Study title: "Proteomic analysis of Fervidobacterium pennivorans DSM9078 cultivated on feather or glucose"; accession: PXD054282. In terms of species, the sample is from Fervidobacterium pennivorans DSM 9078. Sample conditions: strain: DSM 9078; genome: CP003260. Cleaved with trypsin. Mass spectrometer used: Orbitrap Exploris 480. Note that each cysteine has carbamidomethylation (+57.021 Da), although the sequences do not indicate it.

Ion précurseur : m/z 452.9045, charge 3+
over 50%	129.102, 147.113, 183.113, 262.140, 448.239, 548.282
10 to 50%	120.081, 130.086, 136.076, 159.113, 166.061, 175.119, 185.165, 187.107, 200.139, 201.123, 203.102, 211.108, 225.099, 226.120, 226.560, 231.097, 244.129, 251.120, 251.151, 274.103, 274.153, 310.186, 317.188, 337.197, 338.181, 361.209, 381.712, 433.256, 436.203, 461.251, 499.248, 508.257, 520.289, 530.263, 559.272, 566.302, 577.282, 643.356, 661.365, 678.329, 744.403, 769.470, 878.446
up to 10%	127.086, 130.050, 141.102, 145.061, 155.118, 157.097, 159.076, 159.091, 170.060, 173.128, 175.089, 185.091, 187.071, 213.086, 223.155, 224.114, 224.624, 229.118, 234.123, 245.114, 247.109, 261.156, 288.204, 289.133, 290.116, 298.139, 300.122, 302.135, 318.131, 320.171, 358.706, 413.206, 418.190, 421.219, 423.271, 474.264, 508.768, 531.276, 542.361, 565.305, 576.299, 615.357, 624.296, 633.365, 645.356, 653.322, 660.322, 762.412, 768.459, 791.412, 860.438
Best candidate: EVIHSLTESVDK (0.99)
Mods: none
Molecular formula: C58H97N15O22
Calculated mass: 1355.6933 Da
Error: -1.2 ppm
Matched intensity: 56%
Bonds covered: 10 of 11
Precursor neutral mass: 1355.692 Da
Identified fragments:
129.102: y1-H2O
130.086: y1-NH3
147.113: y1
159.113: int SV-CO
187.107: int SV
201.123: a2
203.102: int TE-CO
211.108: b2-H2O
213.086: int TE-H2O
223.155: int IH-CO
224.624: y4++
225.099: int HS
229.118: b2
231.097: int TE
244.129: y2-H2O
245.114: y2-NH3
251.151: int IH
262.140: y2
302.135: int SVD
318.131: int TES
320.171: int IHS-H2O
338.181: int IHS
361.209: y3
381.712: b7-H2O++
448.239: y4
461.251: b4-H2O
499.248: y9-H2O++
508.257: y9++
548.282: b10++
559.272: y5-H2O
577.282: y5
660.322: y6-H2O
661.365: b6-H2O
678.329: y6
762.412: b7-H2O
791.412: y7
860.438: y8-H2O
878.446: y8